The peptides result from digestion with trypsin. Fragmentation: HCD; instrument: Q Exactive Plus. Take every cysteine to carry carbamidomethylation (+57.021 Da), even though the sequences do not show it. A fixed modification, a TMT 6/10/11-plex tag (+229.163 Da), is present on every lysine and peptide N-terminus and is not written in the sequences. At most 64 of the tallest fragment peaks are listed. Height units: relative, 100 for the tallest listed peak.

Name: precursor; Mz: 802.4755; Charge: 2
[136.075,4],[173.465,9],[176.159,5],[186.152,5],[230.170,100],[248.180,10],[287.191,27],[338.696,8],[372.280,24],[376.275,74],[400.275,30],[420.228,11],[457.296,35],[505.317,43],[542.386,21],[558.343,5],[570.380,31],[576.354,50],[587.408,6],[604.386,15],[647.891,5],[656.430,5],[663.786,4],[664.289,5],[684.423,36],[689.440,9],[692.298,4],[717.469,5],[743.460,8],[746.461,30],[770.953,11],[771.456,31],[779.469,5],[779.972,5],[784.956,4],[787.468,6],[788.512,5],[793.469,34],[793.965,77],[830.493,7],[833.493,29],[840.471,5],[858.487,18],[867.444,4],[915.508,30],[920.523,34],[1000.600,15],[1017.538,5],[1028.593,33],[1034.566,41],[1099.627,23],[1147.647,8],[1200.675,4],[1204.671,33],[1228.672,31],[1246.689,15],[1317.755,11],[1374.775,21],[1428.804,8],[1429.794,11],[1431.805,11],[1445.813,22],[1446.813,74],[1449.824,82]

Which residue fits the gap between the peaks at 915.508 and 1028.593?
The two peaks differ by 113.085; this matches leucine or isoleucine (L/I), residue mass 113.084.

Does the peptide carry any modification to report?
No modifications to list.

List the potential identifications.
GLGLNSSGIAEK
Assignment confidence: 99%
Other possibilities: none

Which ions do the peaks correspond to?
376.275 y1
505.317 y2
576.354 y3
689.440 y4
746.461 y5
833.493 y6
920.523 y7
1034.566 y8
1147.647 y9
1204.671 y10
1317.755 y11
287.191 b1
400.275 b2
457.296 b3
570.380 b4
684.423 b5
771.456 b6
858.487 b7
915.508 b8
1028.593 b9
1099.627 b10
1228.672 b11
558.343 y3-H2O
1017.538 y8-NH3
840.471 b7-H2O
372.280 a2
542.386 a4
656.430 a5
743.460 a6
830.493 a7
1000.600 a9
1200.675 a11
793.469 p-H2O 2+
793.965 p-NH3 2+
230.170 tag ion

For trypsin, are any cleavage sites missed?
No missed cleavages.

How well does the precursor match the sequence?
The calculated m/z equals 802.4746; accordingly, the error equals +1.1 ppm.

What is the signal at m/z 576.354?
m/z 576.354: y3, the last 3 residues (AEK), charge 1+.

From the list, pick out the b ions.
b1, b2, b3, b4, b5, b6, b7, b8, b9, b10 and b11.